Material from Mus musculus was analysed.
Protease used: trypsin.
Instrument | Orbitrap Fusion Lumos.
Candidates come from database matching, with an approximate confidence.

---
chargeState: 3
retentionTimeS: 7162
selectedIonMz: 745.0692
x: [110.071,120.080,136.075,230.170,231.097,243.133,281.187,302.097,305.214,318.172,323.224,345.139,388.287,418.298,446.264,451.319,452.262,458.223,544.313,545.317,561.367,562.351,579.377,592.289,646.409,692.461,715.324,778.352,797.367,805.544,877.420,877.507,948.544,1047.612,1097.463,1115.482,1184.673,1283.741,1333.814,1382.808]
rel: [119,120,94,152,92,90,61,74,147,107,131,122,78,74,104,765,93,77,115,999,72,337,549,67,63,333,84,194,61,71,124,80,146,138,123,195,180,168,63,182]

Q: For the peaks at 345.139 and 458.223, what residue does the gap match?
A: The distance between the peaks is 113.084, which fits the residue mass of leucine or isoleucine (L/I), 113.084.

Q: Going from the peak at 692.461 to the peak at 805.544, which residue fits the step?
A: The step is 113.083; leucine or isoleucine (L/I) has residue mass 113.084 and matches it.

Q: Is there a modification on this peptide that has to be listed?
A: Yes, it bears a TMTpro tag on K17.

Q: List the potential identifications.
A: TENLQEVDGEIEALLQK(tmtpro)
Confidence: very strong

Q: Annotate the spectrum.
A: {"451.319": "y1", "579.377": "y2", "692.461": "y3", "805.544": "y4", "231.097": "b2", "345.139": "b3", "458.223": "b4", "715.324": "b6", "1115.482": "b10", "561.367": "y2-18", "562.351": "y2-17", "797.367": "b7-17", "1097.463": "b10-18", "243.133": "internal EI", "302.097": "internal DGE", "305.214": "whole tag"}